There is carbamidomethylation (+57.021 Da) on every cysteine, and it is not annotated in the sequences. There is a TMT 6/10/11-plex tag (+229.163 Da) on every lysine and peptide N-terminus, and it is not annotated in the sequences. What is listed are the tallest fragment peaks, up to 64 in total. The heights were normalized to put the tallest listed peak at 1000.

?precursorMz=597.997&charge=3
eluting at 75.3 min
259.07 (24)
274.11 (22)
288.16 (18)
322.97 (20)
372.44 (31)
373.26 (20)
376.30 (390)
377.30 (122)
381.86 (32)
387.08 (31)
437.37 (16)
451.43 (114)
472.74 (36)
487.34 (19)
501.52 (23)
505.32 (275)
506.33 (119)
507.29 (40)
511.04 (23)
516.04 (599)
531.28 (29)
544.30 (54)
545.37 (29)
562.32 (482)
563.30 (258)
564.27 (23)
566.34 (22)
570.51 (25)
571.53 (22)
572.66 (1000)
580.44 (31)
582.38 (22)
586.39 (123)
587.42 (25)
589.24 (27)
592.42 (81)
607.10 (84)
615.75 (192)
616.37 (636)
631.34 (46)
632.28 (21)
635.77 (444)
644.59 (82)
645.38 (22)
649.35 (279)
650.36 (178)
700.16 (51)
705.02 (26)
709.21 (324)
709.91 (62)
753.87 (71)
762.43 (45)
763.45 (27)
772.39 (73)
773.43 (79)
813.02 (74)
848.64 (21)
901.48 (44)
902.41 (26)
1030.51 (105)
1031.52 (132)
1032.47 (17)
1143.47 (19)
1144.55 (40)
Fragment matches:
376.30 → y1
505.32 → y2
562.32 → y3
649.35 → y4
762.43 → y5
381.86 → y5++
531.28 → b3
772.39 → b5
901.48 → b6
451.43 → b6++
1030.51 → b7
516.04 → b7++
572.66 → b8++
615.75 → b9++
644.59 → b10++
709.21 → b11++
544.30 → y3-H2O
607.10 → b9-H2O++
635.77 → b10-H2O++ or b10-NH3++
377.30 → y1 M+1
506.33 → y2 M+1
763.45 → y5 M+1
902.41 → b6 M+1
Putative peptide: TAELQEELSGEK
ID confidence: 99%
Monoisotopic mass: 1790.9668 Da; Backbone bonds with an ion: 8 of 11; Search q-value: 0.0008; Protein's organism: Homo sapiens; Neutral mass: 1790.969 Da; Order not shown by the fragments: T1-E3, L4-Q5

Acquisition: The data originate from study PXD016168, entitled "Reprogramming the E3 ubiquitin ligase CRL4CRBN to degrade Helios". The sample comes from Homo sapiens. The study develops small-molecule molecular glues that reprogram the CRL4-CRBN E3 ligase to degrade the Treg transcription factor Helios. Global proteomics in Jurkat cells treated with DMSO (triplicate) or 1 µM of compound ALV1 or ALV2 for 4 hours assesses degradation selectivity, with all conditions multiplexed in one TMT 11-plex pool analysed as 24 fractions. Recorded for this sample: run type: fraction series; strain: Jurkat; material: cells; health: T-cell acute lymphoblastic leukemia cell line; time: 4 hours; tmt channels: vehicle (DMSO) x3, ALV1 1 µM, ALV2 1 µM; fraction: 6. Proteins were cut into peptides with trypsin. The peptide ions were fragmented by CID; the mass spectrometer was Orbitrap Fusion Lumos. Fragment tolerance: 0.5 m/z.